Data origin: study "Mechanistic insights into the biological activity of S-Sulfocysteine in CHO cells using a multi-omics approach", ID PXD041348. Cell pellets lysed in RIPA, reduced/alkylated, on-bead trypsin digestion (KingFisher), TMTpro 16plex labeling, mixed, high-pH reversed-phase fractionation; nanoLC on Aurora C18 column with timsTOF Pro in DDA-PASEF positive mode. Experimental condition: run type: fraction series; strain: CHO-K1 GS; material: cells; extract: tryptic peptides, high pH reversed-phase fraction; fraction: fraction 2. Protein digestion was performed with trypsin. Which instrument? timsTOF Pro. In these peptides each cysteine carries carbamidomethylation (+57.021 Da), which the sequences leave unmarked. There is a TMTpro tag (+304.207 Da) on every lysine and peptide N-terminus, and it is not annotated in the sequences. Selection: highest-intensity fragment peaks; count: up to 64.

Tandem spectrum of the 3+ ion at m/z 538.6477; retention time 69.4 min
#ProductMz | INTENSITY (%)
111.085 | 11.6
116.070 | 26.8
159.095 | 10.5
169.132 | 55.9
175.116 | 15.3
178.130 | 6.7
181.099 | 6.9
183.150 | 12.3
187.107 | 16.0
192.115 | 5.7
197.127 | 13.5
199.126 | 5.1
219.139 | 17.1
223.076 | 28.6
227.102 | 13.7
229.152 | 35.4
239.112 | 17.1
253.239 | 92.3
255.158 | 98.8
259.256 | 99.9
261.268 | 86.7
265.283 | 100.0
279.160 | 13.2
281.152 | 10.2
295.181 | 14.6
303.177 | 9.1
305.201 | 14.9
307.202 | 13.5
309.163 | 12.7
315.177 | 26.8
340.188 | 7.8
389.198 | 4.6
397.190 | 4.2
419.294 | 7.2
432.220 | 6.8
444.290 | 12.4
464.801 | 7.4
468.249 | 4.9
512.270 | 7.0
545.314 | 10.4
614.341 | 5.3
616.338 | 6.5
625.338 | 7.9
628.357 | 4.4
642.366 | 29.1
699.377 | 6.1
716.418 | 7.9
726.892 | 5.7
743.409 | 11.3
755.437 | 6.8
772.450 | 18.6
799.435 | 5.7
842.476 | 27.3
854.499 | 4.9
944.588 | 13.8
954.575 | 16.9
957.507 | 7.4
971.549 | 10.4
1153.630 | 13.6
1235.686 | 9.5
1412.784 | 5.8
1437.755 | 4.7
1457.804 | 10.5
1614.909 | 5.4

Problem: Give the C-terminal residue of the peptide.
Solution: Residue: arginine (R).

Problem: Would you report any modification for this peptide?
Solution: No reportable modification.

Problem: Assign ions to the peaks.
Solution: y1 (175.12), y2 (303.18), y3 (432.22), y4 (545.31), y5-NH3 (625.34), y5 (642.37), y6 (743.41), b4-NH3 (755.44), b4 (772.45), y7 (842.48), b5-NH3 (854.50), b6-H2O (954.58), y8 (957.51), y10 (1153.63)

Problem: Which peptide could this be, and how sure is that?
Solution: RPVDVTPLEQR - 99%